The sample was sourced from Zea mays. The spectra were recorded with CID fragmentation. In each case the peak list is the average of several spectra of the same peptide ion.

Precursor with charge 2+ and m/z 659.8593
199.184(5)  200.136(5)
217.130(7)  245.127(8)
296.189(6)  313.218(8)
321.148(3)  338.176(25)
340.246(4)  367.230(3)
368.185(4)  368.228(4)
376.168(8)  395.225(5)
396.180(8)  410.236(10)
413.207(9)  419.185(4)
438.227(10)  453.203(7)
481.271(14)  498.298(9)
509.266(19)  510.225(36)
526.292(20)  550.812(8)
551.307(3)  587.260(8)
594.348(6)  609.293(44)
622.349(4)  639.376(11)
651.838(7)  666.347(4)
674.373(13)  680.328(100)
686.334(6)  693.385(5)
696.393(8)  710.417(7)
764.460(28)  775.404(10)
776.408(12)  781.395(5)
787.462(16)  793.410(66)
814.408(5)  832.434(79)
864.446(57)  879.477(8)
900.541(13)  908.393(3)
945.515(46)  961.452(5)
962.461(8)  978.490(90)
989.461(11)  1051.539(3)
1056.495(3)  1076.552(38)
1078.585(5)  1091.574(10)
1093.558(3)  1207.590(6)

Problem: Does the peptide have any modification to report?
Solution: No modification to report.

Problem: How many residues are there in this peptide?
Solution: Residue count: 13.

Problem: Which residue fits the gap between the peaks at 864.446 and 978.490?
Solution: Gap of 114.044 observed, consistent with residue mass 114.043 for asparagine (N).

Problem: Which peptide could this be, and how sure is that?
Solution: GGLINAIAVGDYR - secure

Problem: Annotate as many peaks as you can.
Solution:
| m/z | ion |
|---|---|
| 200.136 | a3 |
| 321.148 | y2-NH3 |
| 338.176 | y2 |
| 438.227 | b5-NH3 |
| 453.203 | y3 |
| 498.298 | a6 |
| 509.266 | b6-NH3 |
| 510.225 | y4 |
| 526.292 | b6 |
| 609.293 | y5 |
| 622.349 | b7-NH3 |
| 639.376 | b7 |
| 680.328 | y6 |
| 693.385 | b8-NH3 |
| 710.417 | b8 |
| 775.404 | y7-H2O |
| 793.410 | y7 |
| 864.446 | y8 |
| 961.452 | y9-NH3 |
| 978.490 | y9 |
| 1091.574 | y10 |

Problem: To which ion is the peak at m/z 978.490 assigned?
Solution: The signal at m/z 978.490 is annotated y9: the last 9 residues (NAIAVGDYR), charge 1+.

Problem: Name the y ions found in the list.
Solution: y2, y3, y4, y5, y6, y7, y8, y9 and y10.